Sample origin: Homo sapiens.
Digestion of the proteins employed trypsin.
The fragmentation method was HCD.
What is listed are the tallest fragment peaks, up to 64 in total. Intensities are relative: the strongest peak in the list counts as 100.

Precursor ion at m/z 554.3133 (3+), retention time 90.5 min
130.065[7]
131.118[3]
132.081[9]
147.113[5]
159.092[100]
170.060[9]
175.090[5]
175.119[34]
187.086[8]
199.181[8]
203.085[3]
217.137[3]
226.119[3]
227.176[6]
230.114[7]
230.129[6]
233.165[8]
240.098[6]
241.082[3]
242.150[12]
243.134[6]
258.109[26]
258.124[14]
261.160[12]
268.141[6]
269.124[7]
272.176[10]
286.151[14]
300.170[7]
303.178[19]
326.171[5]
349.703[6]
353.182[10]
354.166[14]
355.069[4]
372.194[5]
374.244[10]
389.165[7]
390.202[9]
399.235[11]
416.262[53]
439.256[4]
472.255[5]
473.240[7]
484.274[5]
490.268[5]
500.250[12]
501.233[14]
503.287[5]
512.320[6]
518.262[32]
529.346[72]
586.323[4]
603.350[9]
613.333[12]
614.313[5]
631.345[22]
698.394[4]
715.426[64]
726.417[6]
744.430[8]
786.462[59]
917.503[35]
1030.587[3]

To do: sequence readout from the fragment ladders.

Precursor record: m/z 554.3133 | charge 3+ | neutral mass 1659.918 Da.

From a start of water plus a proton (19.018), the y ions read from the C-terminal end:
y1 175.119: +156.101 = R
y2 303.178: +128.059 = Q
y3 416.262: +113.084 = L/I
y4 529.346: +113.084 = L/I
y5 715.426: +186.080 = W
y6 786.462: +71.036 = A
y7 917.503: +131.041 = M
y8 1030.587: +113.084 = L/I
Step from the final y ion to the whole peptide (MH+): 630.34 = a gap, left open

b series, N-terminal residue first, counted from a proton (1.007):
b2 258.109: +257.102 = a gap that fits A + W, or C(+57.02) + P, or E + Q (order open)
b4 518.262: +260.153 = a gap that fits F + L/I (order open)
b5 631.345: +113.083 = L/I
b6 744.430: +113.085 = L/I

These steps get as far as {257.102}{260.153}LLMAWLLQR, leaving the gaps open. L stands for leucine or isoleucine, which have the same mass.

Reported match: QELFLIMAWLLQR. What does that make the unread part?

257.102: QE, 257.101 by calculation
260.153: LF, 260.152 by calculation
Whole peptide: calculated 1659.917 Da, measured 1659.918.

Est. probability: 99%
Fragment annotation: 159.09 immonium W, 175.09 int(MA-CO), 175.12 y1, 199.18 int(LI-CO), 203.09 int(MA), 227.18 int(LI), 230.11 a2, 230.13 int(AW-CO), 233.17 int(LF-CO), 240.10 b2-H2O, 241.08 b2-NH3, 242.15 int(LQ), 243.13 int(EL), 258.11 b2, 258.12 int(AW), 261.16 int(LF), 272.18 int(WL-CO), 286.15 y2-NH3, 300.17 int(WL), 303.18 y2, 349.70 y5-NH3++, 353.18 b3-H2O, 354.17 b3-NH3, 372.19 int(ELF-H2O), 374.24 int(LFL), 389.17 int(MAW), 390.20 int(ELF), 399.24 y3-NH3, 416.26 y3, 490.27 a4, 500.25 b4-H2O, 501.23 b4-NH3, 503.29 int(ELFL), 512.32 y4-NH3, 518.26 b4, 529.35 y4, 603.35 a5, 613.33 b5-H2O, 614.31 b5-NH3, 631.35 b5, 698.39 y5-NH3, 715.43 y5, 726.42 b6-H2O, 744.43 b6, 786.46 y6, 917.50 y7, 1030.59 y8